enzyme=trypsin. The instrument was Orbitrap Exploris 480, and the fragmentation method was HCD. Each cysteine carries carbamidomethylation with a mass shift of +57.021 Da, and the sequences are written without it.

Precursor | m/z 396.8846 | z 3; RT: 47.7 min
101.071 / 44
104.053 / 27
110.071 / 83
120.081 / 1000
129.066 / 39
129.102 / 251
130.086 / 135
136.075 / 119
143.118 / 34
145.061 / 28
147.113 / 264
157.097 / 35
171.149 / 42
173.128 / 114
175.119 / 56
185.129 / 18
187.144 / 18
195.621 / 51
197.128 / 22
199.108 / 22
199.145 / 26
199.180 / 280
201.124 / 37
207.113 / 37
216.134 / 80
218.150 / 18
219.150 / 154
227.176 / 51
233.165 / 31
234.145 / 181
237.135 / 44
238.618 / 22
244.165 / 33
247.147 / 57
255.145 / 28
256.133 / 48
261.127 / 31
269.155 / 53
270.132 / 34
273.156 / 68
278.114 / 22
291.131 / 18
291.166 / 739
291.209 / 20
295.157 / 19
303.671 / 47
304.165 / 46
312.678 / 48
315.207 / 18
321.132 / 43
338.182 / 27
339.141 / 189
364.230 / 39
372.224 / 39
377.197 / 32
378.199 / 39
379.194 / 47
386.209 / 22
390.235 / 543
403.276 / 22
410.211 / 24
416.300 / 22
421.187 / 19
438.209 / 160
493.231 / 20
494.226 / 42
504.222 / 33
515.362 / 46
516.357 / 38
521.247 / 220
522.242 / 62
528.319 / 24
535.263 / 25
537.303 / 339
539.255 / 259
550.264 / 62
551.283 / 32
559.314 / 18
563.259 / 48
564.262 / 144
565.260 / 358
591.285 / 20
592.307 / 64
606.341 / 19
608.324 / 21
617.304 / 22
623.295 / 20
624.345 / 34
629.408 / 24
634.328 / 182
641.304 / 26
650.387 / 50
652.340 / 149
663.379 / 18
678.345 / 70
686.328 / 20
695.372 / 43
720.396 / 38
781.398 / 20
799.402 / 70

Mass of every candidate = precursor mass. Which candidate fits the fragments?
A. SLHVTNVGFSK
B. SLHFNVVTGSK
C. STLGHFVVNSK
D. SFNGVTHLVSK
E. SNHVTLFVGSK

E
Looking at matched b and y ions, we get 7 for A, 5 for B, 2 for C, 2 for D and 14 for E.

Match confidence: confident, 99%
Fragment annotation:
110.07: immonium H
120.08: immonium F
129.10: y1-H2O
130.09: y1-NH3
145.06: internal GS
147.11: y1
157.10: internal VG
173.13: internal VT-CO
195.62: y4(2+)
201.12: internal VT
216.13: y2-H2O
234.15: y2
237.14: internal HV
261.13: b5-H2O(2+)
269.16: y5(2+)
270.13: b5(2+)
273.16: y3-H2O
291.17: y3
304.17: internal FVG
321.13: b3-H2O
338.18: internal HVT
339.14: b3
372.22: y4-H2O
390.24: y4
410.21: a4
421.19: b4-NH3
438.21: b4
521.25: b5-H2O
537.30: y5
539.26: b5
624.35: a6
634.33: b6-H2O
650.39: y6
652.34: b6
781.40: b7-H2O
799.40: b7